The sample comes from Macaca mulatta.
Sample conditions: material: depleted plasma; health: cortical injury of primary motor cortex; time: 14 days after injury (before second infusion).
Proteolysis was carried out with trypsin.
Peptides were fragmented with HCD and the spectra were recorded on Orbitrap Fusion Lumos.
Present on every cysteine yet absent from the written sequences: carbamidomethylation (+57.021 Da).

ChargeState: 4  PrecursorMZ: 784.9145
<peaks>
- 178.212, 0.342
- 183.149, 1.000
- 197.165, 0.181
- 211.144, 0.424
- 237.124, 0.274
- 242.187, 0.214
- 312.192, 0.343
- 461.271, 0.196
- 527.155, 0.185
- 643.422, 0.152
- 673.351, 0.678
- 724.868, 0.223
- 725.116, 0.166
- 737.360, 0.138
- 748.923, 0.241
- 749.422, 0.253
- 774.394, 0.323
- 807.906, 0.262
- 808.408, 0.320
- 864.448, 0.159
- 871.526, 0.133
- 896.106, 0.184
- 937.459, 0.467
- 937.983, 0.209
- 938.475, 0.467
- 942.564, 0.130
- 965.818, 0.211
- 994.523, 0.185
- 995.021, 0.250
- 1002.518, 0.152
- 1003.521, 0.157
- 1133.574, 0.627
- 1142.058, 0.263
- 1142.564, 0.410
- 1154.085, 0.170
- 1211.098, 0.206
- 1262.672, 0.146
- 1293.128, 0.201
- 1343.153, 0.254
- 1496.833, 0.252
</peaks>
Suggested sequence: KIPITYDNGFLFIHTDKPVYTPDQSVK (confidence 0.99)
Precursor mass error: +0.3 ppm
Matched intensity: 65%
Backbone bonds with an ion: 15 of 26
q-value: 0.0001
Observed mass: 3135.629 Da
Stretches of unproven order: P3-I4, T5-Y6, D7-G9, H14-D16, P18-V19, P22-D23, Q24-K27
Peak labels: 183.15: IP-CO internal; 673.35: y6; 1133.57: y10; 937.46: y8; 938.48: b16²⁺; 211.14: IP internal; 312.19: PIT internal; 774.39: y7; 808.41: y14²⁺ 13C; 807.91: y14²⁺; 1343.15: y23²⁺; 995.02: y17²⁺ 13C; 242.19: b2; 965.82: y25³⁺; 937.98: y16²⁺; 1211.10: y21²⁺; 461.27: y4; 994.52: y17²⁺; 864.45: y15²⁺; 1003.52: y26³⁺; 1002.52: b9; 1262.67: b11